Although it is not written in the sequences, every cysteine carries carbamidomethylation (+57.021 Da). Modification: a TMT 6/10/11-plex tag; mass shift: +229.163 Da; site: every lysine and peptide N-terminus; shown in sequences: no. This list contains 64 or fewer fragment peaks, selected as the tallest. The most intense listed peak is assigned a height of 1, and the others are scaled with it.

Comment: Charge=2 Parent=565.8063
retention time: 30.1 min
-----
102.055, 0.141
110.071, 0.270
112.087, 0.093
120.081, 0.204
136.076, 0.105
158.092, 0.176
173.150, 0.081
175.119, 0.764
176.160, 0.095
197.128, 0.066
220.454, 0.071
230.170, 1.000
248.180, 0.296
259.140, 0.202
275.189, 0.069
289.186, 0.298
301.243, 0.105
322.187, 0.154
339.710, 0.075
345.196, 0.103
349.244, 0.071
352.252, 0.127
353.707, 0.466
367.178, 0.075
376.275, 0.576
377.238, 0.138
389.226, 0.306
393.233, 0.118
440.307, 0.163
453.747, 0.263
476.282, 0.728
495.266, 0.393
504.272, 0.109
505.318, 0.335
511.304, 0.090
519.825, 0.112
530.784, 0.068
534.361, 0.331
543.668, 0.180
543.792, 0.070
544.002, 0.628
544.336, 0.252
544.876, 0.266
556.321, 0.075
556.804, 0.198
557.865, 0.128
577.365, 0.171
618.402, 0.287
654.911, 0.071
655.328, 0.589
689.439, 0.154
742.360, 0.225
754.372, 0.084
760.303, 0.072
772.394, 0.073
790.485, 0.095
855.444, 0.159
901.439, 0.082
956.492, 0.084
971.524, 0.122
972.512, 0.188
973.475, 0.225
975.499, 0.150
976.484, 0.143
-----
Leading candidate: FYN[Deamidated]SLTR
ID confidence: 0.95
Chemical formula: C49[13C]4H80N11[15N]O15; Calculated mass: 1129.5971 Da; Mass error: +0.9 ppm; Cleavages seen: 5 of 6; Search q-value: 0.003; Species: Oceanidesulfovibrio marinus; Observed mass: 1129.598 Da; Stretches of unproven order: Y2-N3
Fragment assignments:
-----
102.055, 0.141 <?>
110.071, 0.270 <?>
112.087, 0.093 <R-NH3 immonium>
120.081, 0.204 <F immonium>
136.076, 0.105 <Y immonium>
158.092, 0.176 <y1-NH3>
173.150, 0.081 <?>
175.119, 0.764 <y1>
176.160, 0.095 <?>
197.128, 0.066 <?>
220.454, 0.071 <?>
230.170, 1.000 <intact tag>
248.180, 0.296 <?>
259.140, 0.202 <y2-NH3>
275.189, 0.069 <?>
289.186, 0.298 <?>
301.243, 0.105 <?>
322.187, 0.154 <?>
339.710, 0.075 <?>
345.196, 0.103 <?>
349.244, 0.071 <a1>
352.252, 0.127 <?>
353.707, 0.466 <?>
367.178, 0.075 <?>
376.275, 0.576 <?>
377.238, 0.138 <b1>
389.226, 0.306 <?>
393.233, 0.118 <?>
440.307, 0.163 <?>
453.747, 0.263 <?>
476.282, 0.728 <y4>
495.266, 0.393 <?>
504.272, 0.109 <?>
505.318, 0.335 <?>
511.304, 0.090 <?>
519.825, 0.112 <?>
530.784, 0.068 <?>
534.361, 0.331 <?>
543.668, 0.180 <?>
543.792, 0.070 <?>
544.002, 0.628 <?>
544.336, 0.252 <?>
544.876, 0.266 <?>
556.321, 0.075 <?>
556.804, 0.198 <precursor-H2O 2+>
557.865, 0.128 <?>
577.365, 0.171 <?>
618.402, 0.287 <?>
654.911, 0.071 <?>
655.328, 0.589 <b3>
689.439, 0.154 <?>
742.360, 0.225 <b4>
754.372, 0.084 <y6>
760.303, 0.072 <?>
772.394, 0.073 <?>
790.485, 0.095 <?>
855.444, 0.159 <b5>
901.439, 0.082 <?>
956.492, 0.084 <b6>
971.524, 0.122 <?>
972.512, 0.188 <?>
973.475, 0.225 <?>
975.499, 0.150 <?>
976.484, 0.143 <?>
-----

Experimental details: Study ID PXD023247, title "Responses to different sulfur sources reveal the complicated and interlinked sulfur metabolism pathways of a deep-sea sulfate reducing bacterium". organism=Oceanidesulfovibrio marinus. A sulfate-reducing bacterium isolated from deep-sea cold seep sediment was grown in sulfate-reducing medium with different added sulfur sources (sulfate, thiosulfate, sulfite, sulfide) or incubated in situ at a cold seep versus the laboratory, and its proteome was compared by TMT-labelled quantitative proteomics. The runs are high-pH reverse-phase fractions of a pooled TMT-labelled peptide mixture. Sample conditions: run type: fraction series; strain: CS1; material: cells. Proteolysis was carried out with trypsin. The fragmentation method was HCD, and the measurements were made on Q Exactive Plus.